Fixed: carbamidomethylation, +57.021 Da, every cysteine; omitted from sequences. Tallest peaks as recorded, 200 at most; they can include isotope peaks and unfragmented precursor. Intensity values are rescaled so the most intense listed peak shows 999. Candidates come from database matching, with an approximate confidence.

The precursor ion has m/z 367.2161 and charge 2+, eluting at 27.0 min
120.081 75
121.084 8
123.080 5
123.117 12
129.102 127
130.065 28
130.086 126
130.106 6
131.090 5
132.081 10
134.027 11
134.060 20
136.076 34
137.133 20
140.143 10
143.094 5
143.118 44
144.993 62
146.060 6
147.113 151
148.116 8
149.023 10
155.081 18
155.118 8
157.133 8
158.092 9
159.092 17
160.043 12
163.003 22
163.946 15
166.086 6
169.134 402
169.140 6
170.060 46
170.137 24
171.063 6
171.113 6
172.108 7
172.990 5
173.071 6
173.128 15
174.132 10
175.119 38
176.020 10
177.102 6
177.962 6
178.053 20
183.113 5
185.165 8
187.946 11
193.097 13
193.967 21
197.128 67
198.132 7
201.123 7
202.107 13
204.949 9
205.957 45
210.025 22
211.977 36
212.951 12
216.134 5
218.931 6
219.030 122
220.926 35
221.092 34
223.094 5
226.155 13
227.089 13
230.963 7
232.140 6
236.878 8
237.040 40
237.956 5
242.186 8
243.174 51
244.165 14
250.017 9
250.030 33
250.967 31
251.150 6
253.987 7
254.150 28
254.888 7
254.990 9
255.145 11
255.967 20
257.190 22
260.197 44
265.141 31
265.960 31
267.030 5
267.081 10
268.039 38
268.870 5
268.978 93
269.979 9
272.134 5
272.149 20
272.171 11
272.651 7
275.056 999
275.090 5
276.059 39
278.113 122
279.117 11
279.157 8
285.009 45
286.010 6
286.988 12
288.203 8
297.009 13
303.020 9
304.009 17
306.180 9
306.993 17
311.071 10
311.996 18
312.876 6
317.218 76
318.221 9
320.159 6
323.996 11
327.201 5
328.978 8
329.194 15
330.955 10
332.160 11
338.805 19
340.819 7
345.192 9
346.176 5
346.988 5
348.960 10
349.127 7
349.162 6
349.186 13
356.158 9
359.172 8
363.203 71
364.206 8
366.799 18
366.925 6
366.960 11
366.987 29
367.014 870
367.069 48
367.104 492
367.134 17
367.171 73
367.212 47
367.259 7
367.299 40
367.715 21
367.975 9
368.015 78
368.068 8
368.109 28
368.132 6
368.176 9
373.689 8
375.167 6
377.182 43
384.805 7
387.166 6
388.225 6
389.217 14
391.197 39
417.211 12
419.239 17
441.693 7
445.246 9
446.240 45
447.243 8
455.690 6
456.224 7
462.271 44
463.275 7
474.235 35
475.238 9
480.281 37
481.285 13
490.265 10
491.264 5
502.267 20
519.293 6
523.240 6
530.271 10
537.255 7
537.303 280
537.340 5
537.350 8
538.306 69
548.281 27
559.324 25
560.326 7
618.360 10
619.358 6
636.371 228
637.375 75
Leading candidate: PVGYGIK
Probability correct: 0.99
Could also be: nothing close
Modifications: none | Elemental formula: C35H56N8O9 | Theoretical neutral mass: 732.4170 Da | Matched intensity: 31% | Protein match: Elongation factor 1-beta (EEF1B2, P24534) | Location: 179-185 | Species: Homo sapiens | Peptide ends: one end was not made by the enzyme
Fragment annotation: 147.11: y1, 260.20: y2, 317.22: y3, 480.28: y4, 537.30: y5, 636.37: y6, 197.13: b2, 254.15: b3, 417.21: b4, 474.24: b5, 129.10: y1-H2O, 130.09: y1-NH3, 242.19: y2-H2O, 462.27: y4-H2O, 456.22: b5-H2O, 169.13: a2, 226.16: a3, 389.22: a4, 446.24: a5, 278.11: internal-GYG, 320.16: internal-VGY, 377.18: internal-VGYG, 391.20: internal-GYGI, 136.08: Y immonium, 130.11: y1-H2O iso1, 131.09: y1-NH3 iso1, 148.12: y1 iso1, 170.14: a2 iso1, 198.13: b2 iso1, 279.12: internal-GYG iso1, 318.22: y3 iso1, 447.24: a5 iso1, 463.28: y4-H2O iso1, 475.24: b5 iso1, 481.29: y4 iso1, 538.31: y5 iso1, 637.38: y6 iso1

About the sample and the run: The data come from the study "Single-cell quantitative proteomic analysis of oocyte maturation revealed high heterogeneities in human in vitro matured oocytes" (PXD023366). Sampled organism(s): Homo sapiens. Conditions of this sample: material: oocyte (single cell); time: metaphase II; treatment: in vitro maturation. Peptides were produced with trypsin as the protease. The instrument was Q Exactive HF, and the fragmentation method was HCD.